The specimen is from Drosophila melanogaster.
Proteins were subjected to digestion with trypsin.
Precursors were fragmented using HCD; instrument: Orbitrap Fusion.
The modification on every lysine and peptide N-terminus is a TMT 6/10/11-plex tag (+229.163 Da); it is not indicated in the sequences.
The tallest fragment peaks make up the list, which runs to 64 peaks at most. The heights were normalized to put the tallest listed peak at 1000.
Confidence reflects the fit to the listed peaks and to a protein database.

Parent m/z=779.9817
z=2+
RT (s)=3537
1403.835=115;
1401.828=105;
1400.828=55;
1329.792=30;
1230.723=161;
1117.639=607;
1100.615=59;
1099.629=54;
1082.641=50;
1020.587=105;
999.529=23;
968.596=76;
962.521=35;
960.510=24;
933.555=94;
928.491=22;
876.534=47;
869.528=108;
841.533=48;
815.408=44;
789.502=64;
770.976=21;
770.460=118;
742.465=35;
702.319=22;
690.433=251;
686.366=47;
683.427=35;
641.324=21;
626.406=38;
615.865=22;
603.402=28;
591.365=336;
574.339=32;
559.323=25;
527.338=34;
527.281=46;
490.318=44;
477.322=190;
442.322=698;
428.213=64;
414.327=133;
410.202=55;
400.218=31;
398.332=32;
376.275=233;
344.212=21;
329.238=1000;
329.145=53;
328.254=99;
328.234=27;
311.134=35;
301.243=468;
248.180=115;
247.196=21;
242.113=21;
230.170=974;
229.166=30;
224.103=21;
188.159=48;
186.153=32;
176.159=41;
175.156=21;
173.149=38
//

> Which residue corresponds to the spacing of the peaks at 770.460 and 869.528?
Delta = 99.068; match: valine (V) (residue mass 99.068).

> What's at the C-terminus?
Lysine, written K.

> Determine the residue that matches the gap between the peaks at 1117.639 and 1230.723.
That is a gap of 113.084, so it matches leucine or isoleucine (L/I) (residue mass 113.084).

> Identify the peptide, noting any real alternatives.
VLPSGSVVNTK
P(correct): 99%
Alternatives: -

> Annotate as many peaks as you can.
224.103 is internal PSG-H2O, 230.170 is intact tag, 242.113 is internal PSG, 301.243 is a1, 329.145 is internal PSGS, 329.238 is b1, 376.275 is y1, 400.218 is internal SVVN, 414.327 is a2, 428.213 is internal PSGSV, 442.322 is b2, 477.322 is y2, 527.281 is internal PSGSVV, 559.323 is y9++, 574.339 is y3-NH3, 591.365 is y3, 615.865 is y10++, 626.406 is b4, 683.427 is b5, 690.433 is y4, 742.465 is a6, 770.460 is b6, 770.976 is p-H2O++, 789.502 is y5, 841.533 is a7, 869.528 is b7, 876.534 is y6, 933.555 is y7, 968.596 is b8, 1020.587 is y8, 1082.641 is b9, 1099.629 is y9-H2O, 1100.615 is y9-NH3, 1117.639 is y9, 1230.723 is y10

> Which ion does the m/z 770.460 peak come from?
At m/z 770.460: b6, corresponding to the first 6 residues (VLPSGS), charge 1+.

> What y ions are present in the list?
y1, y2, y3, y4, y5, y6, y7, y8, y9 and y10.

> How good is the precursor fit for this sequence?
Theoretical m/z = 779.9821, thus error = -0.5 ppm.